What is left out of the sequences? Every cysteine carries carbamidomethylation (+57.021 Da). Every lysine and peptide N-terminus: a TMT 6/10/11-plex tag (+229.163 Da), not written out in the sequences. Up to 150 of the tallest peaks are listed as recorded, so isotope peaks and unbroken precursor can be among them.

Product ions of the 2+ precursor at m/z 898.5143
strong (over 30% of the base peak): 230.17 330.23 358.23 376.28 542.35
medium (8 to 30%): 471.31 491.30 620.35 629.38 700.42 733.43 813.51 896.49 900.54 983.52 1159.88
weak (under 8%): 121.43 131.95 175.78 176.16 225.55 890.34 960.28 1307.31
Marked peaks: [(376.28, "y1 +K"), (491.30, "y2 +D"), (620.35, "y3 +E"), (733.43, "y4 +L"), (896.49, "y5 +Y"), (983.52, "y6 +S"), (358.23, "b1 +Q"), (471.31, "b2 +L"), (542.35, "b3 +A"), (629.38, "b4 +S"), (700.42, "b5 +A"), (813.51, "b6 +L"), (900.54, "b7 +S"), (330.23, "a1"), (230.17, "whole tag")]
Candidate peptides: {"QLASALSYLEDK": "near certain"}
PTMs: only the fixed ones
Chemical formula: C75[13C]8H136N16[15N]2O25
Precursor error: +0.4 ppm
Measured neutral mass: 1795.014 Da

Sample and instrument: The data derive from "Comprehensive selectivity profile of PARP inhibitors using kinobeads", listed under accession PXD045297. Taxon: Homo sapiens. Experimental condition: material: lysate mix of HEK293, K-562, HepG2 cells and placenta; method: kinobeads pull-down, TMT labelled. The proteins had been digested by trypsin.